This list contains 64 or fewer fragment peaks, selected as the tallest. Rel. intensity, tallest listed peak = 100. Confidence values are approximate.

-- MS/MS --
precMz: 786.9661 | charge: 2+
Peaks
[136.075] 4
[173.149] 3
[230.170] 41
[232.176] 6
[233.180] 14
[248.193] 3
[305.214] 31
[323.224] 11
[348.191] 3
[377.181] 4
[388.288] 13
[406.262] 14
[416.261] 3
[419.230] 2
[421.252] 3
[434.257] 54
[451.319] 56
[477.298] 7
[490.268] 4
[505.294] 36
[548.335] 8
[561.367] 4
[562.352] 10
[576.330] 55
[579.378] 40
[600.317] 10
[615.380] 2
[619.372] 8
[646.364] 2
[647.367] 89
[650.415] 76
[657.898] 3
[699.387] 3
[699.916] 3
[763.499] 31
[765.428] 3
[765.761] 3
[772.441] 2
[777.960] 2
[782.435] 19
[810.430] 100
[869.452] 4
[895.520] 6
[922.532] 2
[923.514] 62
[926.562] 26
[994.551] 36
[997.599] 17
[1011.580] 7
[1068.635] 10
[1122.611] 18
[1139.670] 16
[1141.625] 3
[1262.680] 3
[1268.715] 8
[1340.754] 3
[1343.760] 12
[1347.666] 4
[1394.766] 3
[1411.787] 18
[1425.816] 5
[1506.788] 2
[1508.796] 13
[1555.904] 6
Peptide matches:
1. (+304.21)-EAAAYIAQK(+304.21) - 0.99
Molecular formula: C59[13C]14H119N13[15N]4O20 | Mass error: +0.5 ppm | Matched intensity: 79% | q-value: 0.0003 | Protein: Myomesin-1 (Myom1, Q62234) | Residues the ladder does not order: none
Fragment annotation: 810.430 b5+ | 647.367 b4+ | 650.415 y3+ | 923.514 b6+ | 451.319 y1+ | 576.330 b3+ | 434.257 b1+ | 579.378 y2+ | 994.551 b7+ | 505.294 b2+ | 305.214 intact tag | 763.499 y4+ | 926.562 y5+ | 782.435 a5+ | 1122.611 b8+ | 997.599 y6+ | 1139.670 y8+ | 406.262 a1+ | 562.352 y2-NH3+ | 1068.635 y7+ | 548.335 a3+ | 619.372 a4+ | 477.298 a2+ | 895.520 a6+ | 377.181 internal AAAY | 136.075 imm(Y) | 561.367 y2-H2O+ | 348.191 internal AYI | 419.230 internal AAYI | 777.960 precursor-H2O++

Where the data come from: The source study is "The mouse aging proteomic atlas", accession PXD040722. In terms of species, the sample is from Mus musculus. The proteins were cleaved with trypsin. Instrument of acquisition: Orbitrap Fusion Lumos.